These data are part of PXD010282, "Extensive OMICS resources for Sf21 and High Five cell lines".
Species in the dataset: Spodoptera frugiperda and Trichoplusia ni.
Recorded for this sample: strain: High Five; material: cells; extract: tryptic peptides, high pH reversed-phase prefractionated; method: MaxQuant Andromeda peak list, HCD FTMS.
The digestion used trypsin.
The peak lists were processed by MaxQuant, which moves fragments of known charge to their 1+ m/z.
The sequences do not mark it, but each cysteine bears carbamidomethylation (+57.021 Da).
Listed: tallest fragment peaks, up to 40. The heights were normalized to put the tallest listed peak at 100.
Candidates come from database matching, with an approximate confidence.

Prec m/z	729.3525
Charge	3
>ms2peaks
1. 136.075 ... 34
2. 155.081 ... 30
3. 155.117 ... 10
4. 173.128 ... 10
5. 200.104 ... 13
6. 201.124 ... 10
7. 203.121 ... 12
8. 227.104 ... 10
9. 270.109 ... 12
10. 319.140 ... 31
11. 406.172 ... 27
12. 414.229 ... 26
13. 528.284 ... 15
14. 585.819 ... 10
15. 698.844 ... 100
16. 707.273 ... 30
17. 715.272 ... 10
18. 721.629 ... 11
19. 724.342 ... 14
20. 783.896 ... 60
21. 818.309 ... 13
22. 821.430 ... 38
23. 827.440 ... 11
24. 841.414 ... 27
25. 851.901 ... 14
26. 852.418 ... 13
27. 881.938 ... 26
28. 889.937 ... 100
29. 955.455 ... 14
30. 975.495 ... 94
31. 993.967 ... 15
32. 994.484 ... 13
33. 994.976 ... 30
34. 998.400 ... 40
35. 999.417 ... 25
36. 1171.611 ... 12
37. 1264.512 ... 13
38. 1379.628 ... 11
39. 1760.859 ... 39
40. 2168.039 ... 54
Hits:
1. QAANVRPTPGPVYQWDSHY (90%)
Modified residues: none; Theoretical neutral mass: 2185.0341 Da; Bond coverage: 6 of 18; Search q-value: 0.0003; Protein's organism: Trichoplusia ni; Measured neutral mass: 2185.036 Da; Order not fixed by the main ion series: Q1-A2, A3-V5, R6-V12, Y13-Q14, W15-D16, H18-Y19
Peak identities: b10-NH3 975.50, y7 998.40, b8-NH3 821.43, imm. Y 136.08, y2 319.14, y5 707.27, y3 406.17, b16-H2O 2+ 881.94, y17 2+ 993.97, y14 2+ 851.90, b2 200.10, y6-NH3 818.31, b12-NH3 1171.61, b12-H2O 2+ 585.82